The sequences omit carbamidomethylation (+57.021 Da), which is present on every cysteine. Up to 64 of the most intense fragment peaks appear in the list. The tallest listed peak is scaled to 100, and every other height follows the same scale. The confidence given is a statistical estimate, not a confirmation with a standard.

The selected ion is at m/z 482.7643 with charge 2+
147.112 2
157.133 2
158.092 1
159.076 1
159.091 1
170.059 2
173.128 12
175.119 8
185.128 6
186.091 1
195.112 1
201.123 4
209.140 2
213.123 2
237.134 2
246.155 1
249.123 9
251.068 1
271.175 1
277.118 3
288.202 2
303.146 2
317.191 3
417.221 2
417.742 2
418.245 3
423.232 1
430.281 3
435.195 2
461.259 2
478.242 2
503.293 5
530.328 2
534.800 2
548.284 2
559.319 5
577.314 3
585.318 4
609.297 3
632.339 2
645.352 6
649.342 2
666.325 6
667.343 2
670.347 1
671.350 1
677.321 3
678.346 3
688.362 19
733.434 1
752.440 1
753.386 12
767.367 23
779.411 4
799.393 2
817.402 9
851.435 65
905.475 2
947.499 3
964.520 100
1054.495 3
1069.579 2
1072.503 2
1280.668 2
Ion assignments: 288.202 y2, 530.328 y4, 645.352 y5, 435.195 b3, 548.284 b4, 677.321 b5, 417.221 b6^2, 271.175 y2-NH3, 303.146 b2-NH3, 964.520 precursor
Candidates, best first:
- YRDIERL	0.90
Mods: none | Mass error: +0.3 ppm | Intensity explained: 32% | Backbone bonds with an ion: 5 of 6 | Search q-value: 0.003 | Protein match: Exostosin-1 (EXT1, Q16394) | Protein positions: 740-746 | Precursor neutral mass: 963.514 Da | Order taken from the database: Y1-R2

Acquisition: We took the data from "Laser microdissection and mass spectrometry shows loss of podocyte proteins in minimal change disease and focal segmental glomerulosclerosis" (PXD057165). The analysed material came from Homo sapiens. The digest was prepared with trypsin. Run on Q Exactive.